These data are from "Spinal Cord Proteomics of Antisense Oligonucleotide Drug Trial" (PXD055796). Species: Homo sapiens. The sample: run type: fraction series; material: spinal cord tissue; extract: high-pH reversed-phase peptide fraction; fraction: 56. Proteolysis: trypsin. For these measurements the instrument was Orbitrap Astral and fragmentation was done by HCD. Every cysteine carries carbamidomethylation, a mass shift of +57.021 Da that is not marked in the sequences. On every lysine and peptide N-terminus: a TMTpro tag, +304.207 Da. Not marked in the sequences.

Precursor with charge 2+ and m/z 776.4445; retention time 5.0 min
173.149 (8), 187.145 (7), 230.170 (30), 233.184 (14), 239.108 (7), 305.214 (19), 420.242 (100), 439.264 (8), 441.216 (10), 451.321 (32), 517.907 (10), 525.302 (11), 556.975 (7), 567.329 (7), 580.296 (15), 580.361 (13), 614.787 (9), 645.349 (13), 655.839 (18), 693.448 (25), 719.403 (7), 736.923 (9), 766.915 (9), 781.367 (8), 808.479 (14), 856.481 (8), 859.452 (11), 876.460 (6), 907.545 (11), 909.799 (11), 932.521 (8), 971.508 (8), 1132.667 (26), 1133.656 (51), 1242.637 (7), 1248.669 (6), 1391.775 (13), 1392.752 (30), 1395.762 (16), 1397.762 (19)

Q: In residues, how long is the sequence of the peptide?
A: 9 amino acid residues.

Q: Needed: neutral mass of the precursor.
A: Result 1550.874 Da; calc: (m/z − 1.00728) × 2.

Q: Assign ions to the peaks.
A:
mz,ion
451.321,y1+
580.361,y2+
693.448,y3+
808.479,y4+
907.545,y5+
1132.667,y8+
420.242,b1+
645.349,b4+
859.452,b6+
305.214,tag ion

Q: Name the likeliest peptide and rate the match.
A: DPGAVDLEK - 99%